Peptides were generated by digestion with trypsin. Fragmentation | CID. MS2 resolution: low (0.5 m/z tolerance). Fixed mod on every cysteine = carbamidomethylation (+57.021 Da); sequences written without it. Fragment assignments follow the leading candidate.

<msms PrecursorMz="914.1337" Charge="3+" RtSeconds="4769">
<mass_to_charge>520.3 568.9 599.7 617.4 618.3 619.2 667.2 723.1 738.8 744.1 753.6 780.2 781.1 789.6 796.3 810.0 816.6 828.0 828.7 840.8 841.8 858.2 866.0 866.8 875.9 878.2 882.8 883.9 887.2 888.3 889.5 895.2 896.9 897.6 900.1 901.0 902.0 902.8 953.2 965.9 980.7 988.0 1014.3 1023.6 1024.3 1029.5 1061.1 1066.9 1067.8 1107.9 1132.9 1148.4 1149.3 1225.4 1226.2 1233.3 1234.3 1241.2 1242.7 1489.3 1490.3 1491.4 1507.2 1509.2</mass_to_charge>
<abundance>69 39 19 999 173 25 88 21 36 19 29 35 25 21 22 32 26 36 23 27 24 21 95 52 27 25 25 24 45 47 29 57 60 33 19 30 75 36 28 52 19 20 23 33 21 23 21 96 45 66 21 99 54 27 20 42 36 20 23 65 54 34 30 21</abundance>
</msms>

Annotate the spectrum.
1233.3 = y11+, 617.4 = y11++, 667.2 = y12++ +V, 723.1 = y13++ +L, 866.0 = y16++ +TAI, 965.9 = y18++ +TV, 1066.9 = y20++ +SD, 1148.4 = y21++ +Y, 810.0 = b6+, 1234.3 = y11+ isotope

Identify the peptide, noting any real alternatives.
EEWYSDTVTAILVPPHIDSAEIVR, probability 99%

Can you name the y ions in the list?
y11, y12, y13, y16, y18, y20 and y21.

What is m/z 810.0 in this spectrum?
That's b6+ at m/z 810.0, in other words the first 6 residues (EEWYSD), charge 1+.